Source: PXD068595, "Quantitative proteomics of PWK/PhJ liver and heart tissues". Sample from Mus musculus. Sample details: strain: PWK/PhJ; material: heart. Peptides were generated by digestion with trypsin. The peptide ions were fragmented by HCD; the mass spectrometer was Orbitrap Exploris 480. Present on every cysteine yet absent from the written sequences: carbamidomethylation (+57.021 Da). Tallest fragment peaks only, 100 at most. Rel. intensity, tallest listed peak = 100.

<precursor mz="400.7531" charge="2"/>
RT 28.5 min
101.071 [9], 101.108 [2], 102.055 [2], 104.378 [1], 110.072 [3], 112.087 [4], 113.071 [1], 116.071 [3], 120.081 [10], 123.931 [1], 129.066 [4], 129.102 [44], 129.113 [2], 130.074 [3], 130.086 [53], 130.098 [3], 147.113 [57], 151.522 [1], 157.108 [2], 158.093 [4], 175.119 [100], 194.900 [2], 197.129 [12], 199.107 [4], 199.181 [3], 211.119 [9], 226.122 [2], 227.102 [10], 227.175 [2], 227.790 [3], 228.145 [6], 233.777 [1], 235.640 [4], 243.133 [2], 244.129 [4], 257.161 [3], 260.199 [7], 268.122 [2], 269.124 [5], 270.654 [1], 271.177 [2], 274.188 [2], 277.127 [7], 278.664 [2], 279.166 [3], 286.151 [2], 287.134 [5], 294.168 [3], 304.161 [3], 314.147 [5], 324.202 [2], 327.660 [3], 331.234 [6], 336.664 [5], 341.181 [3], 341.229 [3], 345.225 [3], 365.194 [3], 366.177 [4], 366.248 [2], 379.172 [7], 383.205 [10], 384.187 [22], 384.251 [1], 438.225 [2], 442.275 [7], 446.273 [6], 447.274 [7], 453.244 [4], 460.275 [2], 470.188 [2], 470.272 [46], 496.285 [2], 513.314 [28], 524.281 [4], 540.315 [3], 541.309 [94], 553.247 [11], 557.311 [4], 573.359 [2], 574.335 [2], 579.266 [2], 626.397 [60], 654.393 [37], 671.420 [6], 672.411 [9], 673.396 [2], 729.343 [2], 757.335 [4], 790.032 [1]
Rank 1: ARLEALK (secure)
Modified residues: none
Backbone bonds with an ion: 5 of 6
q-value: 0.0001
Assigned peaks:
147.113 y1 +K
260.199 y2 +L
331.234 y3 +A
460.275 y4 +E
573.359 y5 +L
228.145 b2 +AR
341.229 b3 +L
470.272 b4 +E
235.640 b4^2+
541.309 b5 +A
654.393 b6 +L
129.102 y1-18
130.086 y1-17
211.119 b2-17
324.202 b3-17
453.244 b4-17
524.281 b5-17
442.275 a4
513.314 a5
626.397 a6
101.108 Imm-K
102.055 Imm-E
112.087 Imm-R-17
129.113 Imm-R